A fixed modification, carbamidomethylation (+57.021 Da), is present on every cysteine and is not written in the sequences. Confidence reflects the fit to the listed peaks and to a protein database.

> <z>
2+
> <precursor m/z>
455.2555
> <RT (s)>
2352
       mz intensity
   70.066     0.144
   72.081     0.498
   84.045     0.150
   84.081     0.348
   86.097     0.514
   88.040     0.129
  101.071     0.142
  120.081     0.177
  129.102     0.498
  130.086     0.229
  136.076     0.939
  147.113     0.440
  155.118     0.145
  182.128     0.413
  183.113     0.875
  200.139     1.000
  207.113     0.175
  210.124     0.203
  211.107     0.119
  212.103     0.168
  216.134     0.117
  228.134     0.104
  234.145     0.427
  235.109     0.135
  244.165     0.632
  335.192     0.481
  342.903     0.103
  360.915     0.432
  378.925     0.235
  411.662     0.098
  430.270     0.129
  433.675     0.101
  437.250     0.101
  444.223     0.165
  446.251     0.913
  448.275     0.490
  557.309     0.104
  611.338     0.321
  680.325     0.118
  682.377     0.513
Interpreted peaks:
200.14  a2
136.08  immonium Y
446.25  precursor-H2O^2+
86.10  immonium L/I
682.38  y6
129.10  y1-H2O
72.08  immonium V
448.28  y4
335.19  y3
147.11  y1
234.15  y2
84.08  immonium K-NH3
611.34  y5
130.09  y1-NH3
210.12  b2-H2O
207.11  internal AY-CO
444.22  b4-H2O
84.05  immonium Q-NH3
101.07  a1
235.11  internal AY
430.27  y4-H2O
211.11  b2-NH3
216.13  y2-H2O
228.13  b2
557.31  b5-H2O
Interpretation: QVAYLTSK
ID confidence: confident
Modified residues: none
Theoretical neutral mass: 908.4967 Da
Error: -0.3 ppm
Share of listed intensity explained: 70%
Cleavages seen: 6 of 7
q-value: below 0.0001
Taxon: Bacillus atrophaeus

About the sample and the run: Sample organism: Bacillus atrophaeus ATCC 9372. Sample details: strain: ATCC 9372; material: spores; extract: SDS-PAGE single band, trypsin digest. The proteins underwent trypsin digestion. Run on Q Exactive HF.